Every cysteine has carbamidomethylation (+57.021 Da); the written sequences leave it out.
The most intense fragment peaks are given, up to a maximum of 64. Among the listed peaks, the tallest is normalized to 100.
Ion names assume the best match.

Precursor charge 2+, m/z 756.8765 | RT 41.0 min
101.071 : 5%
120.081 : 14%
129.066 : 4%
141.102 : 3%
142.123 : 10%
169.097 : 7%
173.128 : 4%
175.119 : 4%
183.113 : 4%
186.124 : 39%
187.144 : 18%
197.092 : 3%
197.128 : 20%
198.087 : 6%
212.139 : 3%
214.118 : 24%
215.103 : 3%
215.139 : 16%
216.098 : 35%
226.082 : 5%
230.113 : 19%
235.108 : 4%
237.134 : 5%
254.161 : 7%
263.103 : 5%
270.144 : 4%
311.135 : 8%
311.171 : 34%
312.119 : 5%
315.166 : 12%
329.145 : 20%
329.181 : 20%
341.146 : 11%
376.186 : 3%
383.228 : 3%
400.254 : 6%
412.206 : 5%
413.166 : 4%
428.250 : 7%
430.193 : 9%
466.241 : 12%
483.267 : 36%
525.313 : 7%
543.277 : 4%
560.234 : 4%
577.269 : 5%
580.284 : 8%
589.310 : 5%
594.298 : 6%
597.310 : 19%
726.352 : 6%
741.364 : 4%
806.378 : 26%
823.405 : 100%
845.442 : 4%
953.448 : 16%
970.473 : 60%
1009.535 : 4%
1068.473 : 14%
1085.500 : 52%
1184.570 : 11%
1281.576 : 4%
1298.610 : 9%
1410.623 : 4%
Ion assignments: 230.113 -> y2+ +PN, 483.267 -> y4+ +PR, 597.310 -> y5+ +N, 726.352 -> y6+ +E, 823.405 -> y7+ +P, 412.206 -> y7++, 970.473 -> y8+ +F, 1085.500 -> y9+ +D, 1184.570 -> y10+ +V, 1298.610 -> y11+ +N, 215.139 -> b2+ +IT, 329.181 -> b3+ +N, 428.250 -> b4+ +V, 543.277 -> b5+ +D, 466.241 -> y4-NH3+, 580.284 -> y5-NH3+, 806.378 -> y7-NH3+, 953.448 -> y8-NH3+, 1068.473 -> y9-NH3+, 1281.576 -> y11-NH3+, 197.128 -> b2-H2O+, 311.171 -> b3-H2O+, 187.144 -> a2+, 400.254 -> a4+, 186.124 -> int. NV-CO, 198.087 -> int. TN-H2O, 214.118 -> int. NV, 215.103 -> int. VD, 216.098 -> int. TN, 235.108 -> int. DF-CO, 254.161 -> int. PR, 263.103 -> int. DF, 315.166 -> int. TNV, 329.145 -> int. NVD, 341.146 -> int. PEN, 430.193 -> int. TNVD, 594.298 -> int. PENPR, 120.081 -> imm(F)
Assignment: ITNVDFPENPRPN - firm
Mods: none; Calculated mass: 1511.7369 Da; Precursor error: +1.1 ppm; Explained intensity: 86%; Bonds covered: 9 of 12; Order not fixed by the main ion series: I1-T2, P10-R11, P12-N13

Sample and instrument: The specimen is from Synechococcus elongatus PCC 7942 = FACHB-805. The study examines how thylakoid membranes and photosynthetic complexes are formed in the cyanobacterium Synechococcus elongatus PCC 7942. Thylakoid biogenesis was modulated by light: cultures were grown 14 days under growth light or high light, then the high-light culture was moved to low light for 5 days. Thylakoid membrane proteomes were compared across these stages by label-free quantification. Recorded for this sample: strain: PCC 7942; material: isolated thylakoid membranes; genotype: wild type; medium: BG11; treatment: growth light (40 µmol photons m-2 s-1); time: 14 days. The protein sample was treated with trypsin for digestion. Analysis was carried out on Q Exactive.